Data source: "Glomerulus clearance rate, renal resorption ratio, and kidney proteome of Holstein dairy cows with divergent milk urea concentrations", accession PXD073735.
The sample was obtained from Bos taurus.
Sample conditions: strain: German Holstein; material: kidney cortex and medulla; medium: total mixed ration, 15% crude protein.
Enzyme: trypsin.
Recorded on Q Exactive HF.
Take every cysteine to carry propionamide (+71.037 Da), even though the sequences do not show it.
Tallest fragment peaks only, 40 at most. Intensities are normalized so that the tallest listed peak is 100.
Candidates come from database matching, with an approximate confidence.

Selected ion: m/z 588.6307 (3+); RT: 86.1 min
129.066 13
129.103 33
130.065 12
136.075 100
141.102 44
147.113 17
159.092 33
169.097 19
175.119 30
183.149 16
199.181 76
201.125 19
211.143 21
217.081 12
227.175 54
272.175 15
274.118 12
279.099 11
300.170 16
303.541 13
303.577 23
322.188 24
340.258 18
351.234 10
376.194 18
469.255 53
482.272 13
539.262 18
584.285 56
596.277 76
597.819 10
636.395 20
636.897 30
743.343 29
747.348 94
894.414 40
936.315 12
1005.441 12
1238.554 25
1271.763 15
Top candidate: IILWSEQFYDFFR, 0.99
Calculated mass: 1762.8719 Da | Matched intensity: 59% | From protein: Calcium-binding protein 39 (CAB39, Q29RI6) | Species: Bos taurus | Precursor neutral mass: 1762.870 Da | Order not fixed by the main ion series: S5-Q7
Labelled peaks:
175.12 → y1
322.19 → y2
469.26 → y3
584.29 → y4
747.35 → y5
894.41 → y6
1238.55 → y9
227.18 → b2
340.26 → b3
1005.44 → y7-NH3
199.18 → a2
217.08 → internal SE
272.18 → internal LW-CO
274.12 → internal WS
279.10 → internal YD
300.17 → internal LW
136.08 → immonium Y
159.09 → immonium W